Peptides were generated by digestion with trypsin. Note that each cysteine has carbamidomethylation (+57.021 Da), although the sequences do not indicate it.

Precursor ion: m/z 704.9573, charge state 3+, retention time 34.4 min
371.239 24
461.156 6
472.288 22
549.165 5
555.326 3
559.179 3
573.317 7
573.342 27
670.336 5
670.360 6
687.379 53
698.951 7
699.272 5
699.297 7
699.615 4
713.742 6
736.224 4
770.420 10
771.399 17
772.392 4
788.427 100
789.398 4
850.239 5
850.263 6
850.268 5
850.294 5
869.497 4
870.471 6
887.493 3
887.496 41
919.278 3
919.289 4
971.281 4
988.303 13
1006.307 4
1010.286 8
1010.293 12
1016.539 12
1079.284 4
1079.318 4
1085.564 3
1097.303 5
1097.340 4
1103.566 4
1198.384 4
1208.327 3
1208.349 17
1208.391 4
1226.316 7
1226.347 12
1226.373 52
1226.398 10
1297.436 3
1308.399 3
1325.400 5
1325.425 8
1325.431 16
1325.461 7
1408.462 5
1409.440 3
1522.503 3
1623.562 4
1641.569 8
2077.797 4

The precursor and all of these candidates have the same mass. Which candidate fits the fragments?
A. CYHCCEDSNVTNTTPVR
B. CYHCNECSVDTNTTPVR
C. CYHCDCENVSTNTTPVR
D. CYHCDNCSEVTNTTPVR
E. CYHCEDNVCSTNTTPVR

Selected: D, CYHCDNCSEVTNTTPVR. For the b and y ions, the match counts are 11 for A, 9 for B, 10 for C, 18 for D and 9 for E.

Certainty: 0.99
Labelled peaks: y3 (371.24), y4 (472.29), y5 (573.34), y6 (687.38), y7 (788.43), y8 (887.50), y9 (1016.54), y10 (1103.57), b3 (461.16), b5 (736.22), b6 (850.26), b7 (1010.29), b8 (1097.34), b8(2+) (549.17), b9 (1226.37), b10 (1325.43), b11(2+) (713.74), b13 (1641.57), y5-18 (555.33), y6-17 (670.36), y7-18 (770.42), y7-17 (771.40), y8-18 (869.50), y8-17 (870.47), y10-18 (1085.56), b8-18 (1079.32), b9-18 (1208.35), b10-17 (1308.40), b11-18 (1408.46), b11-17 (1409.44), b12-18 (1522.50), b13-18 (1623.56), a10 (1297.44), parent-18(3+) (698.95), parent-17(3+) (699.27)